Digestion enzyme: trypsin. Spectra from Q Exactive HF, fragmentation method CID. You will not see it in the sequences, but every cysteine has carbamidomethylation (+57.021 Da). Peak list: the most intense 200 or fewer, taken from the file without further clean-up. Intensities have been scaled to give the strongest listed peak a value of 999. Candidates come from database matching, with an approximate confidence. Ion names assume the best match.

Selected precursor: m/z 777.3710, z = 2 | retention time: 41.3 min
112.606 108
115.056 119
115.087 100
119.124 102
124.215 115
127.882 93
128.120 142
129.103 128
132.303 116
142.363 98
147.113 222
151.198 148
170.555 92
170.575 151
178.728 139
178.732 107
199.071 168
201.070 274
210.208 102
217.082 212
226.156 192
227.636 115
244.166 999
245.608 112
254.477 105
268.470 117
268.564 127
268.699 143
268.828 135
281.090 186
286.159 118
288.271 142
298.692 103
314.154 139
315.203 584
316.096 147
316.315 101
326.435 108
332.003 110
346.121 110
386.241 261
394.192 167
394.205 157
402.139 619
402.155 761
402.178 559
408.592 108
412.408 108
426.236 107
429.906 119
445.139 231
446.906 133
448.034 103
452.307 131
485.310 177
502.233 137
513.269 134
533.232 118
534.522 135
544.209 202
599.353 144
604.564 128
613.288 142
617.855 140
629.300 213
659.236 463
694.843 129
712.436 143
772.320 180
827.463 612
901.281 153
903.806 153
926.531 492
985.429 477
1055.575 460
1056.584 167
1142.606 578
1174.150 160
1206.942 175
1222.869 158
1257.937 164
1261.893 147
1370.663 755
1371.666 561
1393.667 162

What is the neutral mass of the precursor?
Subtract 1.00728 from the m/z and multiply the result by 2: 1552.727 Da.

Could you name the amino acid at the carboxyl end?
Lysine (K).

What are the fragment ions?
129.103 (y1-H2O) | 147.113 (y1) | 226.156 (y2-H2O) | 244.166 (y2) | 281.090 (b2) | 314.154 (b3-H3PO4) | 315.203 (y3) | 386.241 (y4) | 485.310 (y5) | 599.353 (y6) | 629.300 (b6-H3PO4) | 712.436 (y7) | 827.463 (y8) | 926.531 (y9) | 1055.575 (y10) | 1056.584 (y10 13C) | 1142.606 (y11)

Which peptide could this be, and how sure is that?
IS[+79.9663]MSEVDLNVAAPK (secure)

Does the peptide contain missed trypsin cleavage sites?
No, none.